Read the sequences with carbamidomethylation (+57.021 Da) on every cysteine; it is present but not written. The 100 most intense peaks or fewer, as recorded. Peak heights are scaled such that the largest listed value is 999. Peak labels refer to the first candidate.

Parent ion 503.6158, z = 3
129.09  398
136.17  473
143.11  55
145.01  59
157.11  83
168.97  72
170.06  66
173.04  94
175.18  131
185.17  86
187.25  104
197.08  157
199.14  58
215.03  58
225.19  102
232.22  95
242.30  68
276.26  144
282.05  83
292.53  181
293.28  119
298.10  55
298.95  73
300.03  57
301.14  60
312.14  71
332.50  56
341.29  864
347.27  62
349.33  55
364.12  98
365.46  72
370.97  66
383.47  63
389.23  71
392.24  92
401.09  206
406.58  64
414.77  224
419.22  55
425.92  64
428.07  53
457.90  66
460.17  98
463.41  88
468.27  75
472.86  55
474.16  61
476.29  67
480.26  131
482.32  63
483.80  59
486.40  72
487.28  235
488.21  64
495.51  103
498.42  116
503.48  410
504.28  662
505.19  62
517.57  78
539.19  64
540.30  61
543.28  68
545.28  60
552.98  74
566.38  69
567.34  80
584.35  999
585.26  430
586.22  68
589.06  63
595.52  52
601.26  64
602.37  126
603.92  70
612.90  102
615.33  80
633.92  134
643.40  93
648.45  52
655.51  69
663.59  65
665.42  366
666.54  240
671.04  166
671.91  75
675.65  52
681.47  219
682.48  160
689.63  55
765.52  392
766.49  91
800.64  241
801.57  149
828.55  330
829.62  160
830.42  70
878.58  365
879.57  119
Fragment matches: 175.18 [y1 +R] | 232.22 [y2 +G] | 487.28 [y5 +GTP] | 584.35 [y6 +P] | 681.47 [y7 +P] | 341.29 [y7++] | 276.26 [b5++] | 665.42 [b6 +N] | 828.55 [b7 +Y] | 414.77 [b7++] | 157.11 [y1-H2O] | 566.38 [y6-H2O] | 567.34 [y6-NH3] | 648.45 [b6-NH3] | 463.41 [b8++ or b4-NH3] | 136.17 [immonium Y] | 488.21 [y5 isotope] | 585.26 [y6 isotope] | 829.62 [b7 isotope]
Best candidate: LIRPANYPPGTPGR
Conf.: near certain, 99%
Not ruled out: none found
Modifications: none | Theoretical neutral mass: 1507.8259 Da | Precursor error: -0.2 ppm | Explained intensity: 37% | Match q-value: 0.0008 | Neutral mass: 1507.826 Da

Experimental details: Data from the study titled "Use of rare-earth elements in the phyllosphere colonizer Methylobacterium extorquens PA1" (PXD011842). In terms of species, the sample is from Methylorubrum extorquens PA1. Experimental condition: strain: PA1; material: bacterial cells. The protease used was trypsin. The instrument was Orbitrap Fusion, and the fragmentation method was HCD. Fragments were measured at unit resolution, so match them within 0.5 m/z.